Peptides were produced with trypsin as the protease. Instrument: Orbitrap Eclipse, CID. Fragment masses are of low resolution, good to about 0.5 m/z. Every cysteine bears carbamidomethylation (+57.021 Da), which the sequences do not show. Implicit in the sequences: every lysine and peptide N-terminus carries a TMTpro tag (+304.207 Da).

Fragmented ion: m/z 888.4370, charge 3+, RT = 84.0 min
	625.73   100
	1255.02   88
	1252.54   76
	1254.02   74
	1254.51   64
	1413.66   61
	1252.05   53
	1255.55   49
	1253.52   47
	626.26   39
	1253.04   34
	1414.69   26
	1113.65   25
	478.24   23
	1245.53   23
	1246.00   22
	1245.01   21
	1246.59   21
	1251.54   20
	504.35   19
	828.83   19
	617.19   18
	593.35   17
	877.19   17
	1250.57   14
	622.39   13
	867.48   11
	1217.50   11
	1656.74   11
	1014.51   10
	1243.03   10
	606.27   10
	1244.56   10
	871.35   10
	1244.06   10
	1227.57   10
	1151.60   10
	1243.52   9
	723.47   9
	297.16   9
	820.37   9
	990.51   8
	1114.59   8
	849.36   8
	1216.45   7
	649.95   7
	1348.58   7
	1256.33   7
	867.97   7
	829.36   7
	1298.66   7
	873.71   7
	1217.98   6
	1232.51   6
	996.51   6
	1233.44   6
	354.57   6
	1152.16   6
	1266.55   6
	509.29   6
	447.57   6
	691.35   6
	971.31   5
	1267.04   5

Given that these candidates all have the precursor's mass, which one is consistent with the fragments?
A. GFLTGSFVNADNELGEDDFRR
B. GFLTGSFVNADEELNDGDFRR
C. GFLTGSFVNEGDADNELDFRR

A

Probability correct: 0.99
Ions assigned: 478.24 y3 +FRR, 593.35 y4 +D, 297.16 y4++, 354.57 y5++ +D, 447.57 y7++ +GE, 504.35 y8++ +L, 1250.57 y10 +NE, 625.73 y10++, 1151.60 y20++, 509.29 b2 +GF, 622.39 b3 +L, 723.47 b4 +T, 867.48 b6 +GS, 1014.51 b7 +F, 1113.65 b8 +V, 1227.57 b9 +N, 1298.66 b10 +A, 649.95 b10++, 1413.66 b11 +D, 1656.74 b13 +NE, 828.83 b13++, 1245.53 b20++, 691.35 y5-NH3, 990.51 y8-NH3, 1232.51 y10-H2O, 1348.58 y11-NH3, 996.51 b7-H2O, 1114.59 b8 M+1, 1414.69 b11 M+1